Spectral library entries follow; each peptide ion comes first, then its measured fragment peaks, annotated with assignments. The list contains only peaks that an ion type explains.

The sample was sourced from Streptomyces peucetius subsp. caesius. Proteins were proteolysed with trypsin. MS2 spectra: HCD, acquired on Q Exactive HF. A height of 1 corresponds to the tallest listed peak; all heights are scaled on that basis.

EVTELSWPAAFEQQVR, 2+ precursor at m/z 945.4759
1045.543 ... 1.00 <y9>
1318.656 ... 0.26 <y11>
231.097 ... 0.13 <TE internal>
312.156 ... 0.13 <b3-H2O>
201.124 ... 0.09 <a2>
441.200 ... 0.08 <b4-H2O>
344.182 ... 0.07 <TEL internal>
530.304 ... 0.07 <y4>
175.119 ... 0.06 <y1>
330.166 ... 0.06 <b3>
229.118 ... 0.05 <b2>
459.209 ... 0.05 <b4>
213.087 ... 0.05 <TE-H2O internal>
806.416 ... 0.05 <y6>
1431.741 ... 0.05 <y12>
877.454 ... 0.05 <y7>
1028.520 ... 0.05 <y9-NH3>
948.487 ... 0.05 <y8>
659.342 ... 0.04 <y5>
159.091 ... 0.04 <Imm-W>
211.108 ... 0.04 <b2-H2O>
641.315 ... 0.03 <b6-H2O>
431.214 ... 0.03 <a4>
243.135 ... 0.03 <EL internal>
516.247 ... 0.02 <ELSW internal>
554.280 ... 0.02 <b5-H2O>
326.171 ... 0.02 <TEL-H2O internal>
203.103 ... 0.02 <TE-CO internal>
274.189 ... 0.02 <y2>
402.248 ... 0.02 <y3>
169.098 ... 0.02 <PA internal>
572.290 ... 0.02 <b5>
240.135 ... 0.02 <PAA internal>
ID confidence: 0.99

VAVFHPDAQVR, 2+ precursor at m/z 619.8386
685.363 ... 1.00 <y6>
110.072 ... 0.59 <Imm-H>
175.119 ... 0.57 <y1>
473.285 ... 0.39 <y4>
171.113 ... 0.37 <b2>
822.422 ... 0.25 <y7>
143.118 ... 0.22 <a2>
270.181 ... 0.18 <b3>
285.134 ... 0.17 <FH internal>
969.497 ... 0.16 <y8>
411.715 ... 0.13 <y7++>
158.093 ... 0.12 <y1-NH3>
120.081 ... 0.10 <Imm-F>
257.140 ... 0.08 <FH-CO internal>
554.308 ... 0.08 <b5>
101.072 ... 0.08 <Imm-Q>
402.712 ... 0.07 <y7-H2O++>
402.250 ... 0.06 <y3>
112.088 ... 0.06 <Imm-R-NH3>
235.119 ... 0.05 <HP internal>
455.244 ... 0.05 <AVFH internal>
588.315 ... 0.05 <y5>
668.335 ... 0.04 <y6-NH3>
570.300 ... 0.04 <y10++>
ID confidence: 0.99

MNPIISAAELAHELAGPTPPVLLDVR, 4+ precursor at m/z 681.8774
274.188 ... 1.00 <y2>
811.505 ... 0.64 <y7>
454.782 ... 0.38 <y8++>
635.378 ... 0.27 <PPVLLD internal>
246.091 ... 0.26 <b2>
908.557 ... 0.24 <y8>
211.145 ... 0.24 <PI internal>
615.386 ... 0.19 <y5>
406.256 ... 0.11 <y7++>
714.453 ... 0.10 <y6>
456.227 ... 0.09 <b4>
502.298 ... 0.09 <y4>
324.228 ... 0.08 <PII internal>
428.234 ... 0.07 <a4>
229.064 ... 0.07 <b2-NH3>
407.265 ... 0.07 <PPVL internal>
197.128 ... 0.06 <PV internal>
325.185 ... 0.06 <NPI internal>
343.143 ... 0.05 <b3>
294.180 ... 0.05 <PPV internal>
238.119 ... 0.05 <GPT-H2O internal>
389.213 ... 0.05 <y3>
609.345 ... 0.05 <y12-NH3++>
451.232 ... 0.04 <ELAH internal>
439.199 ... 0.04 <b4-NH3>
256.129 ... 0.03 <GPT internal>
310.211 ... 0.03 <PVL internal>
199.108 ... 0.03 <PT internal>
212.103 ... 0.03 <NP internal>
552.283 ... 0.03 <b5-NH3>
1248.640 ... 0.02 <b12>
1234.723 ... 0.02 <y12>
ID confidence: 0.99

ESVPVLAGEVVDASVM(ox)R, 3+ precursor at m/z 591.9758
630.320 ... 1.00 <y6-CH4SO>
694.319 ... 0.75 <y6>
729.390 ... 0.59 <y7-CH4SO>
515.295 ... 0.56 <y5-CH4SO>
579.295 ... 0.47 <y5>
567.313 ... 0.31 <PVLAGE internal>
199.072 ... 0.31 <b2-H2O>
310.214 ... 0.30 <PVL internal>
793.381 ... 0.27 <y7>
444.257 ... 0.25 <y4-CH4SO>
381.250 ... 0.24 <PVLA internal>
175.119 ... 0.20 <y1>
298.142 ... 0.19 <b3-H2O>
494.260 ... 0.19 <b5-H2O>
508.257 ... 0.18 <y4>
678.372 ... 0.14 <b7-H2O>
286.139 ... 0.14 <GEV internal>
892.457 ... 0.14 <y8>
1085.563 ... 0.13 <y11-CH4SO>
217.082 ... 0.13 <b2>
607.348 ... 0.13 <b6-H2O>
357.225 ... 0.13 <y3-CH4SO>
1149.548 ... 0.13 <y11>
1014.519 ... 0.12 <y10-CH4SO>
395.192 ... 0.12 <b4-H2O>
258.155 ... 0.12 <y2-CH4SO>
421.225 ... 0.10 <y3>
258.109 ... 0.10 <AGE internal>
882.465 ... 0.10 <b9>
314.173 ... 0.10 <VVD internal>
296.196 ... 0.09 <VPV internal>
ID confidence: 0.99

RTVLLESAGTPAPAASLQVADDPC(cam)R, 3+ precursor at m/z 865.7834
432.203 ... 1.00 <y3>
1196.663 ... 0.43 <b12>
1028.573 ... 0.35 <b10>
733.294 ... 0.32 <y6>
832.366 ... 0.26 <y7>
960.421 ... 0.22 <y8>
1399.663 ... 0.19 <y13>
240.134 ... 0.19 <APA internal>
547.229 ... 0.18 <y4>
1168.667 ... 0.17 <a12>
201.123 ... 0.13 <TV internal>
1160.540 ... 0.13 <y10>
1010.560 ... 0.12 <b10-H2O>
712.439 ... 0.11 <b6>
927.530 ... 0.11 <b9>
1000.580 ... 0.11 <a10>
870.507 ... 0.09 <b8>
1231.575 ... 0.09 <y11>
662.255 ... 0.09 <y5>
568.310 ... 0.07 <PAASLQ internal>
583.390 ... 0.07 <b5>
1073.512 ... 0.07 <y9>
943.395 ... 0.07 <y8-NH3>
1567.745 ... 0.07 <y15>
700.338 ... 0.07 <y13++>
799.463 ... 0.06 <b7>
327.169 ... 0.06 <AGTP internal>
415.176 ... 0.05 <y3-NH3>
337.187 ... 0.05 <PAPA internal>
408.223 ... 0.05 <PAPAA internal>
470.308 ... 0.05 <b4>
589.827 ... 0.04 <b12-H2O++>
554.310 ... 0.04 <b11-H2O++>
514.787 ... 0.04 <b10++>
781.454 ... 0.04 <b7-H2O>
674.372 ... 0.04 <b14-NH3++>
ID confidence: 0.99